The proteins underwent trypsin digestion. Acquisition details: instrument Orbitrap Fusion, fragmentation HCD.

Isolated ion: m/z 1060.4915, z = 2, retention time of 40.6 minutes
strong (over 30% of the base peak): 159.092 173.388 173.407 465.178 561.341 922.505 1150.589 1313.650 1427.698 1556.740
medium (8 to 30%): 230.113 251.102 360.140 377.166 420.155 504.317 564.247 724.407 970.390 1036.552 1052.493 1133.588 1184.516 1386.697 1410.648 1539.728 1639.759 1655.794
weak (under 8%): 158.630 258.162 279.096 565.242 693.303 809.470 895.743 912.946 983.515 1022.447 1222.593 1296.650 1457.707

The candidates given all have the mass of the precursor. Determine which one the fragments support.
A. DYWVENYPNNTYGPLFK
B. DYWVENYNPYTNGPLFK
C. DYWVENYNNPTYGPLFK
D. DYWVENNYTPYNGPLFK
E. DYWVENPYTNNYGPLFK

DYWVENYNNPTYGPLFK (C). b and y ions matched in the spectrum: 12 for A, 12 for B, 14 for C, 10 for D and 10 for E.

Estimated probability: 99%
Annotation: 159.092 imm W, 251.102 a2, 279.096 b2, 465.178 b3, 504.317 y4, 561.341 y5, 564.247 b4, 724.407 y6, 912.946 y15-NH3(2+), 922.505 y8, 970.390 b7, 1036.552 y9, 1150.589 y10, 1313.650 y11, 1427.698 y12, 1539.728 y13-NH3, 1556.740 y13, 1655.794 y14